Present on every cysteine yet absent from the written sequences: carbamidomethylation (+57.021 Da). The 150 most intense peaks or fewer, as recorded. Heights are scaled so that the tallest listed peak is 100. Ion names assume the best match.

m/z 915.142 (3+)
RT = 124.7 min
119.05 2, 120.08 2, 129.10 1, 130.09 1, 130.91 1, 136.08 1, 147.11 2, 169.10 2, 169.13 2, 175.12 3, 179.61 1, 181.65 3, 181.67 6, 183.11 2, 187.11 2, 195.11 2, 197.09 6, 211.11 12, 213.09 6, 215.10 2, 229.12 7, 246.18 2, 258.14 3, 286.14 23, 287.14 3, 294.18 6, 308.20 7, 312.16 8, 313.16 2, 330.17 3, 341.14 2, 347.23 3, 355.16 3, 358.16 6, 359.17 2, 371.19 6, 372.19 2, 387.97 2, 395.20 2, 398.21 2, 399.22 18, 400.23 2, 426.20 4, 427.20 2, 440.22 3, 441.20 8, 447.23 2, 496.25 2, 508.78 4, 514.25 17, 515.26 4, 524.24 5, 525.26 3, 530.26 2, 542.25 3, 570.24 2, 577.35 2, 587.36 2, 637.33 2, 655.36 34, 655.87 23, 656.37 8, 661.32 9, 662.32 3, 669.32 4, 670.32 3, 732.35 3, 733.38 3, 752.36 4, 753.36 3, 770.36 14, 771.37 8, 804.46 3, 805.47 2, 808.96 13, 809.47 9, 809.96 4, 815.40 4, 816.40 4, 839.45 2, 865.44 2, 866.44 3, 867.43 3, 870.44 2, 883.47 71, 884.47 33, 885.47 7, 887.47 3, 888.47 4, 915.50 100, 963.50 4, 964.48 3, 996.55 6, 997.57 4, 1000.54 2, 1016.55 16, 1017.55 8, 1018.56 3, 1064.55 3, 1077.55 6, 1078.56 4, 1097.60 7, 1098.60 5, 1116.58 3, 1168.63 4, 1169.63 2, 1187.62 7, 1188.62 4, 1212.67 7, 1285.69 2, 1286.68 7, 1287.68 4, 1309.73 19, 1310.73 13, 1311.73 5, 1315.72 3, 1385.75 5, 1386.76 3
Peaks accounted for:
y13++: 655.36
y13++ isotope: 655.87
y13: 1309.73
y10: 1016.55
y13 isotope: 1310.73
y16++: 808.96
b2-H2O: 211.11
y16++ isotope: 809.47
int. PDV: 312.16
y10 isotope: 1017.55
y13++ 2nd isotope: 656.37
int. VEPD: 441.20
int. PPL: 308.20
y11-H2O: 1097.60
b2: 229.12
y12: 1212.67
b3: 358.16
int. PPV: 294.18
y11-H2O isotope: 1098.60
y13 2nd isotope: 1311.73
b6: 669.32
y16++ 2nd isotope: 809.96
y10++: 508.78
y8: 804.46
y3: 347.23
y10 2nd isotope: 1018.56
b6 isotope: 670.32
a3: 330.17
int. PDGAV: 440.22
a5: 542.25
b5: 570.24
y5: 577.35
y8 isotope: 805.47
b3 isotope: 359.17
y2: 246.18
int. PDV isotope: 313.16
int. PDGA: 341.14
y1: 147.11
y1-H2O: 129.10
y1-NH3: 130.09
Peptide: [+42.0106]-SVEPDVETLDPPLPPVPDGAVMVTVK (confident)
PTMs: acetylation on the N-terminus; Elemental formula: C123H199N27O41S; Explained intensity: 35%; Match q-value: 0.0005; Protein match: succinate dehydrogenase (sdhB, O53371); Position in protein: 2-27; Measured neutral mass: 2742.404 Da; Stretches of unproven order: S1-V2, P4-D5, E7-D10, P11-L13, P15-V16, P17-D18, G19-V21, M22-V23

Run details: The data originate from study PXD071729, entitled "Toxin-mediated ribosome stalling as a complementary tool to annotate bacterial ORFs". In terms of species, the sample is from Mycobacterium tuberculosis H37Rv. The proteins were cleaved with trypsin. MS instrument: Orbitrap Eclipse.